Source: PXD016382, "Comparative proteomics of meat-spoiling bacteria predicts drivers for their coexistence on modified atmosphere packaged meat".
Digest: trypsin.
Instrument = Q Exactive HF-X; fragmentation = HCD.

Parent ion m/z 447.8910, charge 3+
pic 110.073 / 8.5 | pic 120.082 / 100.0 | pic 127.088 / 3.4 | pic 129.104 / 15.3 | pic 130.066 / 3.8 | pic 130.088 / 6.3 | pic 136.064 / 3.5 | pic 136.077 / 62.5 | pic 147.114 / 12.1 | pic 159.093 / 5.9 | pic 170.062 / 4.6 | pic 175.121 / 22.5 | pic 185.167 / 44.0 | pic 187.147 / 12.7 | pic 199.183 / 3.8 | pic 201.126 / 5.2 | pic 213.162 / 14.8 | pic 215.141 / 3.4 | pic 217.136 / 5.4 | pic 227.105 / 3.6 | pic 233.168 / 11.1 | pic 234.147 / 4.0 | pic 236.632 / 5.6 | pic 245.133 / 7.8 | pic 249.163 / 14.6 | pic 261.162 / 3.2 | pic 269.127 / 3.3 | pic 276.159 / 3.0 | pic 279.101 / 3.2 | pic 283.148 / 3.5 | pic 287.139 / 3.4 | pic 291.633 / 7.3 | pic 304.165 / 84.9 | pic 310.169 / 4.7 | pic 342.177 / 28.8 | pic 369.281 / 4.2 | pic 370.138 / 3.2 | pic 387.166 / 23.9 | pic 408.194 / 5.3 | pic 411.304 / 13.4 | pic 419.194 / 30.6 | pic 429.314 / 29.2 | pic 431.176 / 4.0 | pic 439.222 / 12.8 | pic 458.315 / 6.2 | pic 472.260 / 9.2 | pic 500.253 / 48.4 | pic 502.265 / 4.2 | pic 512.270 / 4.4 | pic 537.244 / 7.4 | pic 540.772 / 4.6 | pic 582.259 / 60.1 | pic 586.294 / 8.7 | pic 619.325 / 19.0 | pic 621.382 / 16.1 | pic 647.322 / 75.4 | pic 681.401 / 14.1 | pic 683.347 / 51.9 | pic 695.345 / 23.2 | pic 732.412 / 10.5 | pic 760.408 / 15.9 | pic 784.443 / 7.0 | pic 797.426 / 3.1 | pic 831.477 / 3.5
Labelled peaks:
- 175.121: y1+
- 304.165: y2+
- 419.194: y3+
- 582.259: y4+
- 291.633: y4++
- 695.345: y5+
- 387.166: b3+
- 500.253: b4+
- 647.322: b5+
- 760.408: b6+
- 287.139: y2-NH3+
- 370.138: b3-NH3+
- 472.260: a4+
- 619.325: a5+
- 732.412: a6+
- 233.168: IF-CO internal
- 261.162: IF internal
- 279.101: YD internal
- 120.082: F immonium
- 136.077: Y immonium
Top candidate: DRDIFLYDER 99%
Modified residues: none; Calculated monoisotopic mass: 1340.6361 Da; Bonds covered: 7 of 9; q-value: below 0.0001; Stretches of unproven order: D1-D3